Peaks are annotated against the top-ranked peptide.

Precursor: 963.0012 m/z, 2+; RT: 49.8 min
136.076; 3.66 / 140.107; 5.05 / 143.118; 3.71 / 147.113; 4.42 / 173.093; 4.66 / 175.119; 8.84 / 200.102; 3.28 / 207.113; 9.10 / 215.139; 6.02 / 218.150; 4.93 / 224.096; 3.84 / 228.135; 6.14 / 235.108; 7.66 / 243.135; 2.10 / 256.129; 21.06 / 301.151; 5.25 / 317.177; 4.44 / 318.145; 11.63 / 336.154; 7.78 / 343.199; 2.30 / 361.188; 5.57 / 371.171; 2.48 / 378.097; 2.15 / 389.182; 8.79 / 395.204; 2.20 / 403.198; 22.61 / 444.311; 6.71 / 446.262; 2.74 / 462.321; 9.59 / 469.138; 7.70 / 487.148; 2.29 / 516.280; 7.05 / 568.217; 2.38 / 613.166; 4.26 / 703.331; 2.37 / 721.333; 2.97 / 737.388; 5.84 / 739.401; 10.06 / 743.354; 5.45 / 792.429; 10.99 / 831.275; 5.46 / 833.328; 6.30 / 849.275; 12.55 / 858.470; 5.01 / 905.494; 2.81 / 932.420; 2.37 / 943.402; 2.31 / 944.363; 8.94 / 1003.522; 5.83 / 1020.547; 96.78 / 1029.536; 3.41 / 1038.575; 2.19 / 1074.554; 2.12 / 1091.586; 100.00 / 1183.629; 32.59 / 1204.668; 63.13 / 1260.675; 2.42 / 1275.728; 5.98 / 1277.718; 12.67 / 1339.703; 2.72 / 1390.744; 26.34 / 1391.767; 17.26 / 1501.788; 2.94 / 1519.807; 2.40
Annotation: 136.076: Y immonium, 173.093: int. TA, 175.119: y1, 200.102: int. AQ, 207.113: a2, 215.139: int. LT, 228.135: int. VQ, 235.108: b2, 256.129: int. APS, 301.151: int. TAQ, 318.145: b3-H2O, 336.154: b3, 343.199: int. QLT, 389.182: b4-H2O, 395.204: y3, 721.333: b6, 737.388: y6, 905.494: y8-H2O, 1003.522: y9-NH3, 1020.547: y9, 1074.554: y10-NH3, 1091.586: y10, 1204.668: y11, 1390.744: y12, 1501.788: y13-NH3
ID: SFTAQWIAPSVQLTGYR 0.99
Modified residues: none
Precursor mass error: +1.8 ppm
Matched intensity: 62%
Bond coverage: 9 of 16
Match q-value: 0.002
Cleavage: one end was not made by the enzyme

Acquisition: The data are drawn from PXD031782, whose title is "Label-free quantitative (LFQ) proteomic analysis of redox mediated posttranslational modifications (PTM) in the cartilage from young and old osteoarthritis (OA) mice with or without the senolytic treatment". Organism(s): Mus musculus. Conditions of this sample: strain: C57BL/6; material: knee joint cartilage; health: osteoarthritis (anterior cruciate ligament transection). The peptides come from proteins digested with trypsin. Acquired on Q Exactive HF.